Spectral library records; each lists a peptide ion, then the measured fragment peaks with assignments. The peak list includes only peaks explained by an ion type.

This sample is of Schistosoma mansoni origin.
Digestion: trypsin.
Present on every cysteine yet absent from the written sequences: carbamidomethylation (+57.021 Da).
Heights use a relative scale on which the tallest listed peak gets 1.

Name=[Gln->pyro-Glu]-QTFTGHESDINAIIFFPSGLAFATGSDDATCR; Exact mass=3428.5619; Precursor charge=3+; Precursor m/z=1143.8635
#m/z	Abund	Annotation
242.112	0.04	internal PSG
242.150	0.03	internal GLA
258.143	0.02	internal SGL
262.083	0.02	internal TC
267.107	0.02	internal HE
355.198	0.02	internal PSGL
426.237	0.02	internal PSGLA
507.236	0.16	y4+
550.235	0.02	b10++
573.300	0.02	internal PSGLAF
622.258	0.09	y5+
655.281	0.07	b6+
784.323	0.07	b7+
881.332	0.14	y8+
982.391	0.09	y9+
986.388	0.23	b9+
1053.426	0.16	y10+
1099.468	0.17	b10+
1200.494	0.10	y11+
1213.508	0.25	b11+
1271.531	0.10	y12+
1284.548	1.00	b12+
1397.627	0.37	b13+
1510.721	0.06	b14+
1607.727	0.03	y16-H2O+
1608.701	0.03	y16-NH3+
1625.716	0.27	y16+
Assignment confidence: 99%